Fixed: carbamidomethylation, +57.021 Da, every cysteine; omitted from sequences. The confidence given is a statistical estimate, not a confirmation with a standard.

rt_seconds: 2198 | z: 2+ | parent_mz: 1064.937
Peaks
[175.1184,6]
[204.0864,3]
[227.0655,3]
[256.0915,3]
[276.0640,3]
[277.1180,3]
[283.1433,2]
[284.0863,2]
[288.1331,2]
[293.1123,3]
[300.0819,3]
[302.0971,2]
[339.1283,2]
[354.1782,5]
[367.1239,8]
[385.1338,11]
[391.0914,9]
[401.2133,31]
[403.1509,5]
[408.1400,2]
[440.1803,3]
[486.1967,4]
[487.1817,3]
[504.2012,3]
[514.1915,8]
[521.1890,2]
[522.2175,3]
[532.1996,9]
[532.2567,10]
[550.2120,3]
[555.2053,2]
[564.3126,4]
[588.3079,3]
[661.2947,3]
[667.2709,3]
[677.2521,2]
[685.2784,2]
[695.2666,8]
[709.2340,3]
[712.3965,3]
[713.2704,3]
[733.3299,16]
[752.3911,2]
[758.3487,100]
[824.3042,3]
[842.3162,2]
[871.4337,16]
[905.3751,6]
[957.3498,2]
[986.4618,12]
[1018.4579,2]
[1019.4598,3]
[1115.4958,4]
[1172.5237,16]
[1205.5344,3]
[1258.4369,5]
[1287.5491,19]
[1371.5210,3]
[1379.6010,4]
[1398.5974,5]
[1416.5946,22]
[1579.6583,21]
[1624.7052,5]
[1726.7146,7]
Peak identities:
175.1184	y1
401.2133	y3
532.2567	y4
661.2947	y5
758.3487	y6
871.4337	y7
986.4618	y8
1115.4958	y9
1172.5237	y10
1287.5491	y11
1416.5946	y12
1579.6583	y13
1726.7146	y14
302.0971	b3
403.1509	b4
550.2120	b5
713.2704	b6
842.3162	b7
957.3498	b8
1258.4369	b11
1371.5210	b12
1398.5974	y12-H2O
905.3751	y15-H2O++
227.0655	b2-H2O
284.0863	b3-H2O
385.1338	b4-H2O
532.1996	b5-H2O
695.2666	b6-H2O
824.3042	b7-H2O
522.2175	a5
685.2784	a6
293.1123	internal YE
408.1400	internal YED
440.1803	internal FYE
487.1817	internal EMPE
555.2053	internal FYED
Peptide: EDGTFYEDGEDIPEMPER
ID confidence: 99%
Elemental formula: C90H129N21O37S | Monoisotopic mass: 2127.8579 Da | Backbone bonds with an ion: 14 of 17 | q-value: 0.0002 | Neutral mass: 2127.859 Da | Order not shown by the fragments: E1-G3, P16-E17

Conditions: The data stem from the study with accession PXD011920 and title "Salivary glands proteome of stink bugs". The sample: material: salivary glands (mature females); extract: soluble protein, trypsin digest. The protein sample was treated with trypsin for digestion. Data acquired on Q Exactive Plus.